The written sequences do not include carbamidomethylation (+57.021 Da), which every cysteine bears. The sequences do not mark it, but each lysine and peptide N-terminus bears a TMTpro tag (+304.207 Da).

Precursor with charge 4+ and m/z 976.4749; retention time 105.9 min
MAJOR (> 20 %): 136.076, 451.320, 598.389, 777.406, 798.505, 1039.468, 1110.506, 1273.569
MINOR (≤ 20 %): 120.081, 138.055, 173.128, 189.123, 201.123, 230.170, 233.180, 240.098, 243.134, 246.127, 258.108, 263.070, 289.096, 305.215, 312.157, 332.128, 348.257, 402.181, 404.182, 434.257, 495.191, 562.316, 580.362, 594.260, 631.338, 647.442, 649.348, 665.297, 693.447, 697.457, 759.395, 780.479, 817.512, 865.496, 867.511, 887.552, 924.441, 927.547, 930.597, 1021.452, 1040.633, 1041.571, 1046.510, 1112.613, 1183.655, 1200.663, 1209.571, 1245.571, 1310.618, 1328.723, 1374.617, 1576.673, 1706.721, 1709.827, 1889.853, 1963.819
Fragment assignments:
451.320 → y1
598.389 → y2
697.457 → y3
798.505 → y4
927.547 → y5
1040.633 → y6
1200.663 → y7
1328.723 → y8
434.257 → b1
562.316 → b2
649.348 → b3
777.406 → b4
924.441 → b5
1039.468 → b6
1110.506 → b7
1273.569 → b8
1374.617 → b9
1576.673 → b11
631.338 → b3-H2O
759.395 → b4-H2O
1021.452 → b6-H2O
1046.510 → b7-CH4SO
1209.571 → b8-CH4SO
1310.618 → b9-CH4SO
1245.571 → a8
173.128 → internal-SL-CO
201.123 → internal-SL
240.098 → internal-EQ-H2O
243.134 → internal-LE
258.108 → internal-EQ
263.070 → internal-M(ox)D
289.096 → internal-QC
402.181 → internal-IQC
120.081 → imm F
136.076 → imm Y
305.215 → tag ion
Best candidate: EQSQM(ox)DAYTSDEQESLEVAIQCLETVFK, confident
Matched intensity: 77%; Bonds covered: 18 of 27; From protein: Small glutamine-rich tetratricopeptide repeat-containing protein beta (Sgtb, Q80W98); Residues: 17-44; Measured neutral mass: 3901.870 Da; Order not fixed by the main ion series: S10-D11, E12-I20

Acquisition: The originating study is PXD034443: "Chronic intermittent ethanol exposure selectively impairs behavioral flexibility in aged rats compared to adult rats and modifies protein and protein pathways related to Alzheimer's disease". Species sampled: Rattus norvegicus. Experimental condition: material: hippocampus; time: aged (70 weeks old at start); tmt mix: ethanol gavage and water gavage rats; fraction: 18. The protease here was trypsin. Source instrument: Q Exactive HF.